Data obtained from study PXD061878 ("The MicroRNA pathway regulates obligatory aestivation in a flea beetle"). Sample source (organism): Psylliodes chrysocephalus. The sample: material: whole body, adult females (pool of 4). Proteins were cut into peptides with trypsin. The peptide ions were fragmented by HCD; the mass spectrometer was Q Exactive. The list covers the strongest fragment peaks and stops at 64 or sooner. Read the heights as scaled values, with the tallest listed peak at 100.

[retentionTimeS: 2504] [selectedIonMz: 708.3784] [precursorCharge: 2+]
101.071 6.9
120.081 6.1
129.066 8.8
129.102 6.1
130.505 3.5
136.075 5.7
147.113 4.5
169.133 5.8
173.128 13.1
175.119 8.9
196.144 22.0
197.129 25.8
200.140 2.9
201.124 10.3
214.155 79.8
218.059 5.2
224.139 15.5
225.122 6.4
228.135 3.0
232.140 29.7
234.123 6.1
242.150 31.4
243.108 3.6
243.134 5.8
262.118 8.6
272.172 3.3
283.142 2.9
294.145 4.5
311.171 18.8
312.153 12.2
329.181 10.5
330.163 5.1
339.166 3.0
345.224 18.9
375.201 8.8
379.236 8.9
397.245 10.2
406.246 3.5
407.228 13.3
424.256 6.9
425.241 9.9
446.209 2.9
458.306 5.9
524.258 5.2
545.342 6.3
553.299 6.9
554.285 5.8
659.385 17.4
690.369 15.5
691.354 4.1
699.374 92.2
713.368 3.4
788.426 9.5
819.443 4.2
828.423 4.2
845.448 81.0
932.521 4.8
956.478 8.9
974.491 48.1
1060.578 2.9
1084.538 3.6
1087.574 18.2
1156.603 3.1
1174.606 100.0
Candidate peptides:
* QISLEGENSIIGR (99%)
Formula: C59H102N18O22 | Share of listed intensity explained: 75% | Backbone bonds with an ion: 11 of 12 | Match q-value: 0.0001 | Observed mass: 1414.742 Da | Order taken from the database: Q1-I2
Identified fragments:
- a1+, 101.071
- internal IS-CO, 173.128
- y1+, 175.119
- internal IS, 201.124
- a2+, 214.155
- b2-H2O+, 224.139
- b2-NH3+, 225.122
- y2+, 232.140
- b2+, 242.150
- internal LE, 243.134
- b3-H2O+, 311.171
- b3-NH3+, 312.153
- b3+, 329.181
- y3+, 345.224
- b4-H2O+, 424.256
- b4-NH3+, 425.241
- y4+, 458.306
- y5+, 545.342
- b5-H2O+, 553.299
- b5-NH3+, 554.285
- y6+, 659.385
- precursor-H2O++, 699.374
- y7+, 788.426
- y8-NH3+, 828.423
- y8+, 845.448
- y9-H2O+, 956.478
- y9+, 974.491
- y10+, 1087.574
- y11-H2O+, 1156.603
- y11+, 1174.606